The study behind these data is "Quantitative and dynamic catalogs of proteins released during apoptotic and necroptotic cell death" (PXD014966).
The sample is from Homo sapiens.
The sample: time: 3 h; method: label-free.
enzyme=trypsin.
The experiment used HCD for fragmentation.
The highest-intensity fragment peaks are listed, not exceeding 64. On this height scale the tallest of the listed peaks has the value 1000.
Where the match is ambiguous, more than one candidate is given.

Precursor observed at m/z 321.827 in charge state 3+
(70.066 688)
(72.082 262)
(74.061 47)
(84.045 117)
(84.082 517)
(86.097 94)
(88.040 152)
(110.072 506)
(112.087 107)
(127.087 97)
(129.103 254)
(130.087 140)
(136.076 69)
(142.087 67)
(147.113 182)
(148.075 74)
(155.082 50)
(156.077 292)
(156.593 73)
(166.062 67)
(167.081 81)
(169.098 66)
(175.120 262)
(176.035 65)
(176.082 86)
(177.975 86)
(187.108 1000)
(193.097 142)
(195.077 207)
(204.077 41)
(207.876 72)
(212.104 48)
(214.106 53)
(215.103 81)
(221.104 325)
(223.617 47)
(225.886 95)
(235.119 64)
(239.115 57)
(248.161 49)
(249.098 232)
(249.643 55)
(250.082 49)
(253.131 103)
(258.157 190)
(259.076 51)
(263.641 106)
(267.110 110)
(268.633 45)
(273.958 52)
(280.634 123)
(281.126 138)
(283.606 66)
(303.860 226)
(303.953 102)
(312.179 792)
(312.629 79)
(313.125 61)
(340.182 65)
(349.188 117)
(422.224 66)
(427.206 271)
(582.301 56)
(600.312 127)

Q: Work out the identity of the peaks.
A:
| m/z | ion |
|---|---|
| 147.113 | y1 +K |
| 74.061 | y1++ |
| 248.161 | y2 +T |
| 600.312 | y6 |
| 349.188 | y7++ +P |
| 267.110 | b2 +EH |
| 129.103 | y1-H2O |
| 130.087 | y1-NH3 |
| 582.301 | y6-H2O |
| 340.182 | y7-H2O++ |
| 249.098 | b2-H2O |
| 281.126 | b6-H2O++ |
| 239.115 | a2 |
| 212.104 | internal PGG |
| 70.066 | P immonium |
| 84.045 | E-H2O immonium |
| 84.082 | K-NH3 immonium |
| 110.072 | H immonium |

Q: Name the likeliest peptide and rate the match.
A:
#1 EHPGGTHTK (confidence 0.95)

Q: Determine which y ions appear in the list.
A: y1, y2, y6 and y7.

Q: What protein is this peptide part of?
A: Corepressor interacting with RBPJ 1 (CIR1, Q86X95), residues 437 to 445.

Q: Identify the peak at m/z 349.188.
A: mz=349.188; ion=y7++; description=the last 7 residues (PGGTHTK), charge 2+

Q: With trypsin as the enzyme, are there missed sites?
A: The peptide contains none.